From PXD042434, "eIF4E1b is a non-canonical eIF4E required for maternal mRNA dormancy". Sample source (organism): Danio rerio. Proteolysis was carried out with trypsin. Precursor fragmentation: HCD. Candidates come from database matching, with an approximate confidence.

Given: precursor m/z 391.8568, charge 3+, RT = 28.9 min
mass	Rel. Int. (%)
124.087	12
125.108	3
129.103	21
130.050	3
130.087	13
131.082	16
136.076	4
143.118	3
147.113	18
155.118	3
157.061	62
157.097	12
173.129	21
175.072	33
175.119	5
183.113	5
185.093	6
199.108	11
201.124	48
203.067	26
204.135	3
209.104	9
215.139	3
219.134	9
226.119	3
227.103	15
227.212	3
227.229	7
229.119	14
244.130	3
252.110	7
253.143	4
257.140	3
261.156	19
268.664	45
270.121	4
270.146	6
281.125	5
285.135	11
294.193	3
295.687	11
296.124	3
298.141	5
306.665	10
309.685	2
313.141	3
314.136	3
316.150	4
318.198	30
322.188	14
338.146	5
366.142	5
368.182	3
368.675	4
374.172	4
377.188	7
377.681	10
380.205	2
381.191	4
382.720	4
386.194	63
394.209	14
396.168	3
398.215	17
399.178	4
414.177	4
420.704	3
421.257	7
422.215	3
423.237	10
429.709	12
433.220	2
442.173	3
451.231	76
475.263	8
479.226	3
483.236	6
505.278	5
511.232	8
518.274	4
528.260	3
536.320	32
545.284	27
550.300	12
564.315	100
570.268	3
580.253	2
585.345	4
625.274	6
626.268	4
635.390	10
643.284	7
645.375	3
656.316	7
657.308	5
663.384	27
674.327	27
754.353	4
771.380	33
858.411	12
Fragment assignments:
- 147.113: y1
- 261.156: y2
- 131.082: y2^2
- 398.215: y3
- 545.284: y4
- 674.327: y5
- 771.380: y6
- 386.194: y6^2
- 858.411: y7
- 429.709: y7^2
- 203.067: b2
- 316.150: b3
- 129.103: y1-H2O
- 130.087: y1-NH3
- 244.130: y2-NH3
- 380.205: y3-H2O
- 381.191: y3-NH3
- 528.260: y4-NH3
- 656.316: y5-H2O
- 754.353: y6-NH3
- 377.188: y6-H2O^2
- 377.681: y6-NH3^2
- 420.704: y7-H2O^2
- 298.141: b3-H2O
- 175.072: a2
- 296.124: int(SPE-H2O)
- 314.136: int(SPE)
- 374.172: int(PEF)
- 396.168: int(EFH-H2O)
- 399.178: int(FHN)
- 414.177: int(EFH)
- 511.232: int(PEFH)
- 625.274: int(PEFHN)
ID: SDLSPEFHNK
Probability: 99%
Next best: n/a
PTMs: none; Formula: C51H76N14O18; Share of listed intensity explained: 35%; Bond coverage: 8 of 9; Organism: Danio rerio; Neutral mass: 1172.549 Da